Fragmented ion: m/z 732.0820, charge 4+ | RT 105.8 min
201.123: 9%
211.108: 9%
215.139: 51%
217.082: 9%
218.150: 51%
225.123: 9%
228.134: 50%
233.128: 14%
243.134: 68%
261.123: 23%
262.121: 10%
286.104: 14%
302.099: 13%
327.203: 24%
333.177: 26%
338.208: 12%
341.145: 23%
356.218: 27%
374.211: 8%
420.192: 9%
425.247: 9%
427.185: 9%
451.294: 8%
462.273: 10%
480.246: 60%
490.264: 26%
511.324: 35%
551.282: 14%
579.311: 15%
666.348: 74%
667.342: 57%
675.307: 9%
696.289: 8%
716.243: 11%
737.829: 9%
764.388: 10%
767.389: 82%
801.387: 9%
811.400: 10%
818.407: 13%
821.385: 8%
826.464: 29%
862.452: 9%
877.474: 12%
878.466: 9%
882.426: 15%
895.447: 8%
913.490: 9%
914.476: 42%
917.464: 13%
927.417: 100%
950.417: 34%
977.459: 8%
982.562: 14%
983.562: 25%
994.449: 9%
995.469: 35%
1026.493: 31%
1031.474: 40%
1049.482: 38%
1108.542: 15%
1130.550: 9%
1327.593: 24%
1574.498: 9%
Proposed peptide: GVLGYTEDDVVSTDFN(+0.98)GEVC(+57.02)TSVFDAK
How sure: 0.90
Mods: deamidation on N16 and carbamidomethylation on C20
Formula: C126H189N29O49S
Monoisotopic mass: 2924.2910 Da
Mass error: +2.7 ppm
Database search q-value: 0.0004
Protein: Glyceraldehyde-3-phosphate dehydrogenase A (gapA, P0A9B4)
Residues: 270-296
Organism: Escherichia coli
Neutral mass: 2924.299 Da
Peak identities: 218.150: y2 +AK | 333.177: y3 +D | 480.246: y4 +F | 579.311: y5 +V | 666.348: y6 +S | 767.389: y7 +T | 927.417: y8 +C(+57.02) | 1026.493: y9 +V | 1327.593: y12 +N(+0.98)GE | 737.829: y13^2 +F | 327.203: b4 | 490.264: b5 +Y | 950.417: b9 | 1049.482: b10 +V | 201.123: y2-NH3 | 1031.474: b10-H2O | 1130.550: b11-H2O | 462.273: a5 | 217.082: internal-TD | 302.099: internal-N(+0.98)GE

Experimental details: The sample was sourced from Escherichia coli. Experimental condition: strain: K-12; material: cell pellet; medium: M9 minimal medium with glucose. Proteolysis was carried out with trypsin. Note that the data were acquired on Q Exactive Plus with HCD fragmentation.